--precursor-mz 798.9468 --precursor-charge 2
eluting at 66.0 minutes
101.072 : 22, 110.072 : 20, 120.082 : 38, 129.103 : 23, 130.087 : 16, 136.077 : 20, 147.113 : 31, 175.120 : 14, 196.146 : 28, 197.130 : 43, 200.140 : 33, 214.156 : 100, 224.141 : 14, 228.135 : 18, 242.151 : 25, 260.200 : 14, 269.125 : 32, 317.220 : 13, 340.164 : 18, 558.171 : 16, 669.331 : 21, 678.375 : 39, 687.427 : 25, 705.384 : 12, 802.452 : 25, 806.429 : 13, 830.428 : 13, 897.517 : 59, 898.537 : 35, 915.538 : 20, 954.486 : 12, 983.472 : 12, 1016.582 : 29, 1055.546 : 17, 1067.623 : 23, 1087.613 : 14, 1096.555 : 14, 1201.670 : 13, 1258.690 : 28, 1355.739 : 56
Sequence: QLPGNATLDWQLIK, high
Modified residues: none
Calculated monoisotopic mass: 1595.8671 Da
Mass error: +7.5 ppm
Bonds covered: 11 of 13
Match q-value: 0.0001
Protein match: Inner membrane mitoribosome receptor MBA1, mitochondrial (MBA1, P38300)
Location: 156-169
Organism: Saccharomyces cerevisiae
Order taken from the database: Q1-L2, Q11-L12
Annotation: 147.11: y(1), 260.20: y(2), 687.43: y(5), 802.45: y(6), 915.54: y(7), 1016.58: y(8), 1087.61: y(9), 1201.67: y(10), 1258.69: y(11), 1355.74: y(12), 678.38: y(12)++, 242.15: b(2), 1096.56: b(10), 129.10: y(1)-H2O, 130.09: y(1)-NH3, 897.52: y(7)-H2O, 224.14: b(2)-H2O, 101.07: a(1), 214.16: a(2), 269.13: internal PGN, 340.16: internal PGNA

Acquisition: The sample analysed here came from Saccharomyces cerevisiae. Experimental condition: material: mitochondria; genotype: wild type; method: Orbitrap Exploris 480, DDA positive mode. Proteolytic enzyme: trypsin. The data were collected using HCD fragmentation.